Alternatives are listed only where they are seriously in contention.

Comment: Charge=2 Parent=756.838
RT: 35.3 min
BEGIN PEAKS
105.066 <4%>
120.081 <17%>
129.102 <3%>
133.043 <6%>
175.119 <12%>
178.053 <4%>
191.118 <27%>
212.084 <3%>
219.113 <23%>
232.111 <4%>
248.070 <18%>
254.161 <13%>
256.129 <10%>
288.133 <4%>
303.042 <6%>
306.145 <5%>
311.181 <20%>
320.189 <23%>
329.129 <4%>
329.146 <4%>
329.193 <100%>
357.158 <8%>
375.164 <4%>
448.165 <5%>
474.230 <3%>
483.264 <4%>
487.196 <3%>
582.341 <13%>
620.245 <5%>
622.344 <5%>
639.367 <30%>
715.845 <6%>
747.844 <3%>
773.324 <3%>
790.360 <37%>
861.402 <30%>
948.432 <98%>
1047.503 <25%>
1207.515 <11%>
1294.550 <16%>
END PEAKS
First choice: AFSC(+57.02)VSAC(+47.98)GPRPGR
Confidence: highly likely, 90%
Lower-ranked matches: n/a
PTMs: carbamidomethylation on C4 and trioxidation on C8; Formula: C60H97N21O21S2; Share of listed intensity explained: 83%; Bond coverage: 10 of 13; Observed mass: 1511.661 Da; Order not fixed by the main ion series: A1-F2, P10-R11, P12-G13
Annotated peaks: y1 +R at 175.119; y3 +PG at 329.193; y5 +PR at 582.341; y6 +G at 639.367; y7 +C(+47.98) at 790.360; y8 +A at 861.402; y9 +S at 948.432; y10 +V at 1047.503; y11 +C(+57.02) at 1207.515; y12 +S at 1294.550; b2 +AF at 219.113; b3 +S at 306.145; y3-H2O at 311.181; y6-NH3 at 622.344; b3-H2O at 288.133; b4-H2O at 448.165; a2 at 191.118; internal SC(+57.02) at 248.070; internal PR at 254.161; imm F at 120.081; imm C(cam) at 133.043

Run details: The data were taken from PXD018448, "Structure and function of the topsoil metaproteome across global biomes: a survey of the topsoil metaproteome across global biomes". Sample details: organism: soil microbial community; material: topsoil (0-10 cm, composite); extract: SDS boiling extraction, in-gel tryptic digest. Digestion of the proteins employed trypsin. Which instrument and fragmentation? Q Exactive and HCD.